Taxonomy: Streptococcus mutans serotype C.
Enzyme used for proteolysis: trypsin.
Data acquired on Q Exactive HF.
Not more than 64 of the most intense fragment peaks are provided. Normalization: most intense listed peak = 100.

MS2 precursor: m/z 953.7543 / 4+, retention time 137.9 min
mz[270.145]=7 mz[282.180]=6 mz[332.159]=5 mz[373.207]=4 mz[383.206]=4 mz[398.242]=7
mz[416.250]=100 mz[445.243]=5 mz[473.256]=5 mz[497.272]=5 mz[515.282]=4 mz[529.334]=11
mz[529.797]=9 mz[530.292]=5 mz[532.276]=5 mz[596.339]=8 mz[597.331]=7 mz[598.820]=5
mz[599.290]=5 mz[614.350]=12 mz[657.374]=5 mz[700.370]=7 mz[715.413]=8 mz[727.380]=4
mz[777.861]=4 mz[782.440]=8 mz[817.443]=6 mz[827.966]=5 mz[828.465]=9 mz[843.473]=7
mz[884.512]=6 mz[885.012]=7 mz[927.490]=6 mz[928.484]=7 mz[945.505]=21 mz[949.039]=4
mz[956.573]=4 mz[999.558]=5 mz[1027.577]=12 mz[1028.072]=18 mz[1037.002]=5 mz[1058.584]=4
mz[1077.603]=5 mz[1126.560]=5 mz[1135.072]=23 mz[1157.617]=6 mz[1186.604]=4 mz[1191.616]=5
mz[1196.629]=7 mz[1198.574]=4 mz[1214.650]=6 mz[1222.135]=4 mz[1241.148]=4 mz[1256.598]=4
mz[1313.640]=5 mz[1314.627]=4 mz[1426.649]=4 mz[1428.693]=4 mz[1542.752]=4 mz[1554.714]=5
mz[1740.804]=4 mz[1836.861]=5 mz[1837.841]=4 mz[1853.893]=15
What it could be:
#1 VTVSNLPAYISSVVIPVWTDKNNQDDIQWIPATK, probability 90%
Calculated mass: 3810.9832 Da | Precursor mass error: +1.3 ppm | Share of listed intensity explained: 60% | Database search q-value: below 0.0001 | Stretches of unproven order: V1-L6, P7-A8, S11-V13, P16-V17, W18-K21, N23-Q24, D25-I27, P31-K34
Peak identities: {"internal PAT": 270.145, "b3-18": 282.180, "internal PAY": 332.159, "internal SSVV": 373.207, "internal PVW": 383.206, "y4-18": 398.242, "y4": 416.250, "internal LPAY": 445.243, "y5": 529.334, "internal PAYIS": 532.276, "b6-18": 596.339, "b6-17": 597.331, "b6": 614.350, "y6": 715.413, "internal PVWTDK": 727.380, "b8": 782.440, "y7": 843.473, "b9-18": 927.490, "b9-17": 928.484, "b9": 945.505, "y17(2+)": 1037.002, "b10": 1058.584, "y19-17(2+)": 1126.560, "y19(2+)": 1135.072, "y10": 1186.604, "y20(2+)": 1191.616, "b12-18": 1214.650, "y21(2+)": 1241.148, "y12": 1428.693, "y13": 1542.752}